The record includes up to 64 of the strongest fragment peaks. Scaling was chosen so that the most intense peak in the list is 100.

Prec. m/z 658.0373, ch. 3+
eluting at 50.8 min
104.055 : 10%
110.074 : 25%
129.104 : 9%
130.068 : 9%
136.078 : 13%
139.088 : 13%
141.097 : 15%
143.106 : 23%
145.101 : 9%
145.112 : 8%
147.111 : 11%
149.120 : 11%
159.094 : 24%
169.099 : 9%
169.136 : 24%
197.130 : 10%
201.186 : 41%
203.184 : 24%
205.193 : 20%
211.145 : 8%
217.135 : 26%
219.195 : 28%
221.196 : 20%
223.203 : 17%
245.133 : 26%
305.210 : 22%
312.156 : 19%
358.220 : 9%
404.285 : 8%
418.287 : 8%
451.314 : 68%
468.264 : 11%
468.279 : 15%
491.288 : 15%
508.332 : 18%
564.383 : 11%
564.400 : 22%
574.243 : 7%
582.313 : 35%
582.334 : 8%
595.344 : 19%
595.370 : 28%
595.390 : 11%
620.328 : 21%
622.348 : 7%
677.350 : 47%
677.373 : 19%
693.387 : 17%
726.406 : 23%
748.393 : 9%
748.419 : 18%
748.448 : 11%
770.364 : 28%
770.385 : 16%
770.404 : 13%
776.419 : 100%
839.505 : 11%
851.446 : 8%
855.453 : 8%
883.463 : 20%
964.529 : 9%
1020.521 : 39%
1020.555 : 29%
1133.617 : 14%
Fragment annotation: 451.31 -> y_1, 508.33 -> y_2, 595.37 -> y_3, 726.41 -> y_4, 839.51 -> y_5, 491.29 -> b_1, 620.33 -> b_2, 677.35 -> b_3, 776.42 -> b_4, 1020.56 -> b_6, 1133.62 -> b_7, 468.28 -> y_6-NH3 2+, 855.45 -> b_5-H2O, 748.42 -> a_4, 159.09 -> Imm-W, 305.21 -> intact tag
Proposed peptide: (itraq8)-WEGVPFILMSGK(itraq8) (confidence 99%)
Formula: C79[13C]14H146N20[15N]2O22S; Precursor mass error: -10.8 ppm; Matched intensity: 38%; Bonds covered: 10 of 11; Protein's organism: Felis catus; Measured neutral mass: 1971.090 Da; Order taken from the database: P5-F6

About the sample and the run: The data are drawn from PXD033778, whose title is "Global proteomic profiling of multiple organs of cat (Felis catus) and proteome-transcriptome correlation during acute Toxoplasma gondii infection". The material is from Felis catus. Sample details: time: 7 days post-infection. Proteolysis was carried out with trypsin. MS instrument: TripleTOF 5600.